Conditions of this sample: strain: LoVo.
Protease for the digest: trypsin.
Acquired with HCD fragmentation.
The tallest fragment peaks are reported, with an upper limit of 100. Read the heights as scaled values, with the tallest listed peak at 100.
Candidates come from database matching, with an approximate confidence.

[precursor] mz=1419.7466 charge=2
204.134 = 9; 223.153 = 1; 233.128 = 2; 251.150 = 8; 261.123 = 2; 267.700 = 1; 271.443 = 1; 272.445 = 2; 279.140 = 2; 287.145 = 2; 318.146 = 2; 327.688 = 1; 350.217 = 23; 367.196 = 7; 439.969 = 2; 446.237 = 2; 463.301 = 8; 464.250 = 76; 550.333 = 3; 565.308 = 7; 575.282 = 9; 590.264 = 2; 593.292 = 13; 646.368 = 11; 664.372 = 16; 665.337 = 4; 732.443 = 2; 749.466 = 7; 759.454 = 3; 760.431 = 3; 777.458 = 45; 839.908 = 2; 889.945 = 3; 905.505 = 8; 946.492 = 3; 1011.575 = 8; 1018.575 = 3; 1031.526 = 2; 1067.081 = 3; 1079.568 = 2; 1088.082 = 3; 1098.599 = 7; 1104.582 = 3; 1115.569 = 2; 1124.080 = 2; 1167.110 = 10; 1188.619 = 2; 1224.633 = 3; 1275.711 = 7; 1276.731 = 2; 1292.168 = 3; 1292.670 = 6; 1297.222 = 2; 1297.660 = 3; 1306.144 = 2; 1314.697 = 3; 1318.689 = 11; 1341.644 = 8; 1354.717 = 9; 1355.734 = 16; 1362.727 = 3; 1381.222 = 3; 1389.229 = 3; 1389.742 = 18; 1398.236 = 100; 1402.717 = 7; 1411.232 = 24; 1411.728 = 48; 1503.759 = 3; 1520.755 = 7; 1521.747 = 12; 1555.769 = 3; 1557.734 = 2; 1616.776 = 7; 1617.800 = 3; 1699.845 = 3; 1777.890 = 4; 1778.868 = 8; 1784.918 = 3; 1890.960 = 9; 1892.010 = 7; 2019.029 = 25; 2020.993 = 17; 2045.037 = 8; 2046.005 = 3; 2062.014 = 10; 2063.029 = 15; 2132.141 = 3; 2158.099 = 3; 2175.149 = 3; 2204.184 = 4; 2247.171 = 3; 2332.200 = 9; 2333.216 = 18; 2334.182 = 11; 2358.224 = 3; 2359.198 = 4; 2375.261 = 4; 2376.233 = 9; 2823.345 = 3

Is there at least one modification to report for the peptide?
Yes. To be listed: carbamylation on K19.

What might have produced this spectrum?
VIHLSNLPHSGYSDSAVLK[Carbamyl]LAEPYGK 0.99

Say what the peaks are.
204.134 y2; 223.153 int. IH-CO; 233.128 int. PY-CO; 251.150 int. IH; 261.123 int. PY; 318.146 int. PYG; 350.217 b3; 367.196 y3; 446.237 y4-H2O; 463.301 b4; 464.250 y4; 550.333 b5; 575.282 y5-H2O; 593.292 y5; 646.368 b6-H2O; 664.372 b6; 749.466 a7; 759.454 b7-H2O; 760.431 b7-NH3; 777.458 b7; 839.908 b16^2; 1011.575 b9; 1031.526 b19^2; 1079.568 b20-NH3^2; 1088.082 b20^2; 1098.599 b10; 1318.689 b12; 1411.232 precursor-NH3^2; 1411.728 precursor-NH3^2 iso1; 1503.759 y14-NH3; 1520.755 b14; 1521.747 b14 iso1; 1777.890 b17; 1890.960 b18; 2045.037 b19-NH3; 2062.014 y19; 2063.029 y19 iso1; 2158.099 b20-NH3; 2175.149 b20; 2358.224 b22-NH3; 2375.261 b22